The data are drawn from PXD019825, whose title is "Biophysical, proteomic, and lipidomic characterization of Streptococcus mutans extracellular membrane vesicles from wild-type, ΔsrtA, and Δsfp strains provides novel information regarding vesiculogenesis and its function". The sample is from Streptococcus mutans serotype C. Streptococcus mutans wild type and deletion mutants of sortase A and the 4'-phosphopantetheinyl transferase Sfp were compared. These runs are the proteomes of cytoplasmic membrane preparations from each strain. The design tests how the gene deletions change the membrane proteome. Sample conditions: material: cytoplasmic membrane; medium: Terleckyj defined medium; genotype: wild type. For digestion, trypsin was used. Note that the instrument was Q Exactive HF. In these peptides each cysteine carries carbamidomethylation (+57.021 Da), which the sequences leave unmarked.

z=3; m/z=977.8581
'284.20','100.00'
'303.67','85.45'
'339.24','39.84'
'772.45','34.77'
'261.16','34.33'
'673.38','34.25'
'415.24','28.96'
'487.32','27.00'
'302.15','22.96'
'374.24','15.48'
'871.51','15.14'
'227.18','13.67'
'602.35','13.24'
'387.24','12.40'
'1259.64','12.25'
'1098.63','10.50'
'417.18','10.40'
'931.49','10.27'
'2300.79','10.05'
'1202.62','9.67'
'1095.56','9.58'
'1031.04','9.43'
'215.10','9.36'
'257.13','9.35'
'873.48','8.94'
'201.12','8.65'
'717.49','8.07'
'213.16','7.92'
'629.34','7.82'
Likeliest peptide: LLGMIDVESLN(+0.98)NNYKQNLVVADILNK
ID confidence: 0.65
Other candidates: LLGMIDVESLNNN(+0.98)YKQNLVVADILNK (0.10); LLGMIDVESLNN(+0.98)NYKQNLVVADILNK (0.10); LLGMIDVESLNNNYKQN(+0.98)LVVADILNK (0.05)
These differ only in where the modification sits.
Protein's organism: Streptococcus mutans
Neutral mass: 2930.552 Da
Identified fragments for the leading candidate:
  201.12 internal SL
  213.16 internal LV
  215.10 internal DV
  227.18 b2
  261.16 y2
  284.20 b3
  302.15 internal LGM
  374.24 y3
  387.24 a4
  415.24 b4
  417.18 internal GMID
  487.32 y4
  602.35 y5
  673.38 y6
  772.45 y7
  871.51 y8
  873.48 y15++
  1031.04 b18++
  1095.56 y19++
  1098.63 y10
  1202.62 y21++